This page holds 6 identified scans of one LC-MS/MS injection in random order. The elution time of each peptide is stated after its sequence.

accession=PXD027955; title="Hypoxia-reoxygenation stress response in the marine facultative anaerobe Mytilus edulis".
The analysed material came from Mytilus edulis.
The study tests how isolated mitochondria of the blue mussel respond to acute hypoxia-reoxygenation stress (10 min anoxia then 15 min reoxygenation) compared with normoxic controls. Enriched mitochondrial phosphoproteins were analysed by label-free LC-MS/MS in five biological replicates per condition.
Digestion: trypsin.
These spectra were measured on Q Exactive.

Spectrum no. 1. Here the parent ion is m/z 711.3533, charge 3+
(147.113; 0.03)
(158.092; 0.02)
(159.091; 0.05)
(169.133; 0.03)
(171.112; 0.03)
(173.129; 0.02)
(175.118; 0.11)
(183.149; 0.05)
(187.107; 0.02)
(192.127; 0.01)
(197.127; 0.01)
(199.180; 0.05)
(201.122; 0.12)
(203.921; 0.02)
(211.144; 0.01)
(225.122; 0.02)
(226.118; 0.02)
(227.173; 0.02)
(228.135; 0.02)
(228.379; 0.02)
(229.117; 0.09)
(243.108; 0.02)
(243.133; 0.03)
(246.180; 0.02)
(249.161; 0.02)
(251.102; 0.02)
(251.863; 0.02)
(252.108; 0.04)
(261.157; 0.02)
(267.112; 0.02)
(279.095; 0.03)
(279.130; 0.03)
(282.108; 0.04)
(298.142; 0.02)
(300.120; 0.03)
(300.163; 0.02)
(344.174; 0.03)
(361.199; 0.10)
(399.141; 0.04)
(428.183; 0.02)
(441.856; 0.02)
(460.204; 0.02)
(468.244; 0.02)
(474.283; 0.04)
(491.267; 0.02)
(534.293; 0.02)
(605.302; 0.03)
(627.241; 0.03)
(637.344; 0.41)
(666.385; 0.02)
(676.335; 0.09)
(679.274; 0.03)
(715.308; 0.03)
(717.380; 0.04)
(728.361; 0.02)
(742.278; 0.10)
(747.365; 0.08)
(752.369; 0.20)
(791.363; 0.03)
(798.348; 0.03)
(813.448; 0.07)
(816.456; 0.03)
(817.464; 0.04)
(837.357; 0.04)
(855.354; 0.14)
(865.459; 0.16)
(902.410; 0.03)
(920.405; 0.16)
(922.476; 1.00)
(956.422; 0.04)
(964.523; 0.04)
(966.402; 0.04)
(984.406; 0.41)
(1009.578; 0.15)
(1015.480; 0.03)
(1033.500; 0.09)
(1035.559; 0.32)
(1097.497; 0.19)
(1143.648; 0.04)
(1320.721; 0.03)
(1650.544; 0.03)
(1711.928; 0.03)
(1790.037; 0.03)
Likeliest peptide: GGHM(+15.99)IDDLELIGLDYLWR (99%)
Fragment assignments: 158.09: y1-17, 159.09: Imm-W, 171.11: internal IG, 175.12: y1, 199.18: internal LI-28, 201.12: internal ID-28, 225.12: internal LE-18, 227.17: internal LI, 229.12: internal ID, 243.13: internal LE, 251.10: internal DY-28, 252.11: b3, 279.10: internal DY, 344.17: y2-17, 361.20: y2, 399.14: b4, 428.18: b8^2, 474.28: y3, 637.34: y4, 742.28: b7, 752.37: y5, 791.36: b8-64, 837.36: b8-18, 855.35: b8, 865.46: y6, 920.41: b9-64, 922.48: y7, 966.40: b9-18, 984.41: b9, 1035.56: y8, 1097.50: b10
RT (min): 145.5

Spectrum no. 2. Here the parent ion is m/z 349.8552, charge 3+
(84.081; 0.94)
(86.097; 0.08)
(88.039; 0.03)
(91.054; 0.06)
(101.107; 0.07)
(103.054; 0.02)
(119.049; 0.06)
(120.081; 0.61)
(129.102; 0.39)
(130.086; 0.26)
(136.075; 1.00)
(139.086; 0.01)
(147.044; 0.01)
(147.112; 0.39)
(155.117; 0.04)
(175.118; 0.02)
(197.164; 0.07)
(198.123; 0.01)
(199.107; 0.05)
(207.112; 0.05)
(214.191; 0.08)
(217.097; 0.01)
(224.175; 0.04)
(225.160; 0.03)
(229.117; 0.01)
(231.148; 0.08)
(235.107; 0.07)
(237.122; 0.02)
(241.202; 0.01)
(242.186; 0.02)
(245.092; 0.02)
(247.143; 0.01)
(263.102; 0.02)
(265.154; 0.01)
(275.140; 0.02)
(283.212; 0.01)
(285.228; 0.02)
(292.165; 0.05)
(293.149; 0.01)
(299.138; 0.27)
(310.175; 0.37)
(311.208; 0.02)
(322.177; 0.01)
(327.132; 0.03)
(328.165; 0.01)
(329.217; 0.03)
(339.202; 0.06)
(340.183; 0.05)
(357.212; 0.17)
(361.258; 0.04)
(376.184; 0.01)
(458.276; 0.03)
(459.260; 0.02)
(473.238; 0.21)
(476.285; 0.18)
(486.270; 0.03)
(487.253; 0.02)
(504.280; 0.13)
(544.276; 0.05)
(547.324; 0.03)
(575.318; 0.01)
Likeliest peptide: KIDFAYYK (99%)
Fragment assignments: 84.08: Imm-K-17, 86.10: Imm-L/I, 88.04: Imm-D, 101.11: a1, 120.08: Imm-F, 129.10: y1-18, 130.09: y1-17, 136.08: Imm-Y, 147.11: y1, 207.11: internal AY-28, 214.19: a2, 224.18: b2-18, 225.16: b2-17, 229.12: internal ID, 235.11: internal AY, 237.12: y3^2, 242.19: b2, 263.10: internal DF, 292.17: y2-18, 293.15: y2-17, 299.14: internal YY-28, 310.18: y2, 327.13: internal YY, 329.22: a3, 339.20: b3-18, 340.18: b3-17, 357.21: b3, 376.18: internal IDF, 473.24: y3, 476.29: a4, 486.27: b4-18, 487.25: b4-17, 504.28: b4, 544.28: y4, 547.32: a5, 575.32: b5
RT (min): 59.9

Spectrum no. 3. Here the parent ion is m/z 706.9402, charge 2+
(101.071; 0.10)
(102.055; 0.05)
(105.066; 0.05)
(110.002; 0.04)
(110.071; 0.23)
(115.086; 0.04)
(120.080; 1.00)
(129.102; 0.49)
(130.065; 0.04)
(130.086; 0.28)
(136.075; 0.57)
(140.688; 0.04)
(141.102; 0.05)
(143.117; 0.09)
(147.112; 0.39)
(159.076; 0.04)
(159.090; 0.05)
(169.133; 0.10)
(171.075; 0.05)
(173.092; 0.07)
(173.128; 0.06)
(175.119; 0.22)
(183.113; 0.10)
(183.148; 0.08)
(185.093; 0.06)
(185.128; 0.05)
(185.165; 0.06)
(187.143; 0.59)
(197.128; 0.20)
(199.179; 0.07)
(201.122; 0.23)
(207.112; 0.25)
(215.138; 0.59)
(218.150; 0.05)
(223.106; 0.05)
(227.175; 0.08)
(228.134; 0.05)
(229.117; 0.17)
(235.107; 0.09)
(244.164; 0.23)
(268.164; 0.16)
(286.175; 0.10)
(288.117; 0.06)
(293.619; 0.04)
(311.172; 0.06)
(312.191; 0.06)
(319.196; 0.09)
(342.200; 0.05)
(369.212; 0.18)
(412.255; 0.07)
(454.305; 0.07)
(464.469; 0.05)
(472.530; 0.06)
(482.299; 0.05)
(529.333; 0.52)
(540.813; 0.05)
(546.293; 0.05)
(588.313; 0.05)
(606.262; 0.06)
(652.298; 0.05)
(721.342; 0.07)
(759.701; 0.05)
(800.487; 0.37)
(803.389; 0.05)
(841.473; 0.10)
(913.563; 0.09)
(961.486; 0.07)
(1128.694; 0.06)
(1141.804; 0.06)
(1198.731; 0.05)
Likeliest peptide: TLATLISAIPLTAK (99%)
Fragment assignments: 129.10: y1-18, 130.09: y1-17, 147.11: y1, 159.08: internal SA, 173.09: internal AT, 185.13: internal LA, 187.14: a2, 197.13: b2-18, 199.18: internal LI-28, 201.12: y2-17, 215.14: b2, 218.15: y2, 227.18: internal LI, 268.16: b3-18, 286.18: b3, 312.19: internal PLT, 319.20: y3, 369.21: b4-18, 482.30: b5-18, 529.33: y5, 800.49: y8, 913.56: y9, 1198.73: y12
RT (min): 123.5

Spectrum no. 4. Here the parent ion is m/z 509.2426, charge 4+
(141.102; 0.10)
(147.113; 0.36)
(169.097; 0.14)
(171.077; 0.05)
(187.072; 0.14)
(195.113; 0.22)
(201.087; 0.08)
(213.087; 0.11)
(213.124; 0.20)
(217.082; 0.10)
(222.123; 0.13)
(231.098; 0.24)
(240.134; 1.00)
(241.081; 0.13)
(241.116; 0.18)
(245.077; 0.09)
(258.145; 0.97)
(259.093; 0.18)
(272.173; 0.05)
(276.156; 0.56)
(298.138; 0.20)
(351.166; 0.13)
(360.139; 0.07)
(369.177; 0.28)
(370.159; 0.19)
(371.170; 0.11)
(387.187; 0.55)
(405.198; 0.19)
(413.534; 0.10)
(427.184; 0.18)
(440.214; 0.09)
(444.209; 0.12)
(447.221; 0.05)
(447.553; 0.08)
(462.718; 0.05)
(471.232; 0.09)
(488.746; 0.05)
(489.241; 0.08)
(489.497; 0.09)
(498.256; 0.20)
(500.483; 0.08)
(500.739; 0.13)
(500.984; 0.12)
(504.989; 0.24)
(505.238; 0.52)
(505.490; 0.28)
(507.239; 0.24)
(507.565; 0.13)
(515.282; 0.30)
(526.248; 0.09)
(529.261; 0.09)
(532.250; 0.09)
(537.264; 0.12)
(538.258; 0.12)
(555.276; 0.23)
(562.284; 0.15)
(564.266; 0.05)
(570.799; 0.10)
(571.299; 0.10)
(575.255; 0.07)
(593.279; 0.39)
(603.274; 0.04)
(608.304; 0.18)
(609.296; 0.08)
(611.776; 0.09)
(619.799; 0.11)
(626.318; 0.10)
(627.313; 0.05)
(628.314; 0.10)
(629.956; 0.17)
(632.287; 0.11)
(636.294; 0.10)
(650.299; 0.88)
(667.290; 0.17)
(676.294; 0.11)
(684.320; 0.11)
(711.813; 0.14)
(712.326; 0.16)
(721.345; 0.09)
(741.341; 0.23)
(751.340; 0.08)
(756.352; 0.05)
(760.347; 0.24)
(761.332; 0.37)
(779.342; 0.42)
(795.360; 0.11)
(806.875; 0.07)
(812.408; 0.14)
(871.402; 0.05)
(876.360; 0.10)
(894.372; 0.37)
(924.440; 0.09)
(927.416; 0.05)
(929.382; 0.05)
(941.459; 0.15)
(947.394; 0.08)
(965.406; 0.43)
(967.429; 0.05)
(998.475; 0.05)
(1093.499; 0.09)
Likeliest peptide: KEEKPAEEKADEGSTEEK (99%)
Fragment assignments: 141.10: internal PA-28, 147.11: y1, 169.10: internal PA, 187.07: internal AD, 201.09: internal AE, 213.09: internal TE-18, 217.08: internal DE-28, 231.10: internal TE, 240.13: b2-18, 241.08: internal EE-18, 241.12: b2-17, 245.08: internal DE, 258.15: b2, 259.09: internal EE, 276.16: y2, 298.14: internal PAE, 360.14: internal TEE, 369.18: b3-18, 370.16: b3-17, 387.19: b3, 405.20: y3, 427.18: internal PAEE, 444.21: internal EKAD, 462.72: b8-17^2, 471.23: b8^2, 498.26: b4-17, 504.99: p-17^4, 505.24: p-17^4 M+1, 505.49: p-17^4 M+2, 515.28: b4, 555.28: internal PAEEK, 562.28: b10-17^2, 570.80: b10^2, 571.30: b10^2 M+1, 593.28: y5, 611.78: y11^2, 619.80: b11-17^2, 626.32: internal PAEEKA, 628.31: b11^2, 629.96: b17^3, 632.29: y6-18, 650.30: y6, 667.29: y12-18^2, 676.29: y12^2, 684.32: b12-17^2, 711.81: y13^2, 721.35: b13^2, 751.34: y14-18^2, 756.35: b14-17^2, 760.35: y14^2, 761.33: y7-18, 779.34: y7, 806.88: b15-17^2, 812.41: b7, 876.36: y8-18, 894.37: y8, 924.44: b8-17, 941.46: b8, 947.39: y9-18, 965.41: y9, 1093.50: y10
RT (min): 11.8

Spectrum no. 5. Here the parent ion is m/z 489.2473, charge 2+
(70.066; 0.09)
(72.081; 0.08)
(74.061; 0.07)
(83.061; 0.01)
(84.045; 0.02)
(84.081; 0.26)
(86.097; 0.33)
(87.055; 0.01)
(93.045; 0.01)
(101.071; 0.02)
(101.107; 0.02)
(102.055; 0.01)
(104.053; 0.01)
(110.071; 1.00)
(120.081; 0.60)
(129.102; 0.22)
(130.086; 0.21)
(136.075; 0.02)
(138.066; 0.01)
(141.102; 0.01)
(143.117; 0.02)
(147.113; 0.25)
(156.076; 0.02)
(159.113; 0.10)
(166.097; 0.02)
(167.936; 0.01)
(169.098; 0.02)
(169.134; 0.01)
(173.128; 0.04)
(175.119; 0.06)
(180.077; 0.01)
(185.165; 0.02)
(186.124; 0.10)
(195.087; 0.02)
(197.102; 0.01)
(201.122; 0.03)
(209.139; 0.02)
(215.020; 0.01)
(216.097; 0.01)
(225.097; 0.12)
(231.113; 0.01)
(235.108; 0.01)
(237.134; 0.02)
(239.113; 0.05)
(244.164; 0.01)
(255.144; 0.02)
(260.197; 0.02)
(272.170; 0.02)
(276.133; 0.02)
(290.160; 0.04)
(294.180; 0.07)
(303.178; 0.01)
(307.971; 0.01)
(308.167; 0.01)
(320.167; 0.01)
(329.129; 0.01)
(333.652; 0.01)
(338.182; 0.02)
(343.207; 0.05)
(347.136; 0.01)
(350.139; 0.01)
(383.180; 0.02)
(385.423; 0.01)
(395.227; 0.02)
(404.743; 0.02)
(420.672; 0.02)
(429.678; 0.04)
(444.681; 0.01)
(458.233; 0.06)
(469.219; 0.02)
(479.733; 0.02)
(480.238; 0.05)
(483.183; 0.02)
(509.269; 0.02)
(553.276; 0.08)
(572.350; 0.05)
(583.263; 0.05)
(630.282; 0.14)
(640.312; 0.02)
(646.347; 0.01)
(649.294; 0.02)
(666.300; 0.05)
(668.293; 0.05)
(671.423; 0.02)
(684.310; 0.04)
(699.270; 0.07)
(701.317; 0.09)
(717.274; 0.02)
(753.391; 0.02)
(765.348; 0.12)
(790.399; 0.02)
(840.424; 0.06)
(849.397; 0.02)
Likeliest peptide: HSIMNTFK (99%)
Fragment assignments: 74.06: Imm-T, 84.08: Imm-K-17, 86.10: Imm-L/I, 87.06: Imm-N, 101.11: Imm-K, 104.05: Imm-M, 110.07: Imm-H, 120.08: Imm-F, 129.10: y1-18, 130.09: y1-17, 147.11: y1, 173.13: internal SI-28, 197.10: a2, 201.12: internal SI, 216.10: internal NT, 225.10: b2, 294.18: y2, 320.17: b3-18, 329.13: internal MNT-18, 333.65: b6-18^2, 338.18: b3, 347.14: internal MNT, 395.23: y3, 469.22: b4, 480.24: p-18^2, 509.27: y4, 583.26: b5, 640.31: y5, 666.30: b6-18, 684.31: b6, 753.39: y6, 840.42: y7
RT (min): 35.6

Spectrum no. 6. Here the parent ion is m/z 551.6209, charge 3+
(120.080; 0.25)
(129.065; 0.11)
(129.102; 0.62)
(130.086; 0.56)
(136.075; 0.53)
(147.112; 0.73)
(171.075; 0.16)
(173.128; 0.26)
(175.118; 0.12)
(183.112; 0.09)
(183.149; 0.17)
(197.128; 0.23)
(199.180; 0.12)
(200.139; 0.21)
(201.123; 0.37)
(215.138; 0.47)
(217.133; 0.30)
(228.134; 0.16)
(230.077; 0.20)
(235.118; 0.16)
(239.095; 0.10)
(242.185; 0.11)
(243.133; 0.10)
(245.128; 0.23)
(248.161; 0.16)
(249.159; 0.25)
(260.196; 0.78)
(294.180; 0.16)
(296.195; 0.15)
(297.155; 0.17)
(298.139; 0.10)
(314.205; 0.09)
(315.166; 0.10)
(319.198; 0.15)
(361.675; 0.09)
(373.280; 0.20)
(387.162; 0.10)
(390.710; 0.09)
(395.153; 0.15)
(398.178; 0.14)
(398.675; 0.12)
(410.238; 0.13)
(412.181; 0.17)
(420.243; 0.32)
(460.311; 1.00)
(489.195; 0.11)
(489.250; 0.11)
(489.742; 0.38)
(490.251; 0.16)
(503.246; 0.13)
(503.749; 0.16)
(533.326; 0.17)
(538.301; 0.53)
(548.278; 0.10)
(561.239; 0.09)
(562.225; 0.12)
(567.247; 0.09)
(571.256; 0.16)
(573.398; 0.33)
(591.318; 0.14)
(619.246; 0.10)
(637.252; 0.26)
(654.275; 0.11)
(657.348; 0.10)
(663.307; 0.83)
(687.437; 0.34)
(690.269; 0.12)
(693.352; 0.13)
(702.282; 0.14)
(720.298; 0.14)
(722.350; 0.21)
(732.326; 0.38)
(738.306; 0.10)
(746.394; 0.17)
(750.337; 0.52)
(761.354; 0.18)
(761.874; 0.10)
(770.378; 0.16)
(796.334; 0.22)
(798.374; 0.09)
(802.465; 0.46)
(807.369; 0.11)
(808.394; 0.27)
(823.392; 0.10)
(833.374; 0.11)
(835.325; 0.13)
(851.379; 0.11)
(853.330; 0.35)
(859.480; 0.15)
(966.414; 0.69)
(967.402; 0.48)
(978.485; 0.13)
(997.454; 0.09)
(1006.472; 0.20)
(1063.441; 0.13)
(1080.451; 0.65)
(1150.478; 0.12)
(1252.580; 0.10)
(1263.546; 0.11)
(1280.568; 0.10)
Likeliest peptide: IYRDDSTDNISILK (99%)
Fragment assignments: 129.10: y1-18, 130.09: y1-17, 136.08: Imm-Y, 147.11: y1, 173.13: internal IS-28, 183.11: internal IS-18, 200.14: internal NI-28, 201.12: internal IS, 217.13: b3^2, 228.13: internal NI, 230.08: internal DN, 242.19: y2-18, 249.16: a2, 260.20: y2, 296.20: internal ISI-18, 297.16: internal NIS-18, 314.21: internal ISI, 315.17: internal NIS, 373.28: y3, 387.16: internal RDD, 460.31: y4, 548.28: b4, 573.40: y5, 663.31: b5, 687.44: y6, 732.33: b6-18, 750.34: b6, 761.87: y13-17^2, 770.38: y13^2, 802.47: y7, 823.39: a7, 833.37: b7-18, 851.38: b7, 966.41: b8, 1063.44: b9-17, 1080.45: b9, 1252.58: a11, 1263.55: b11-17, 1280.57: b11
RT (min): 73.5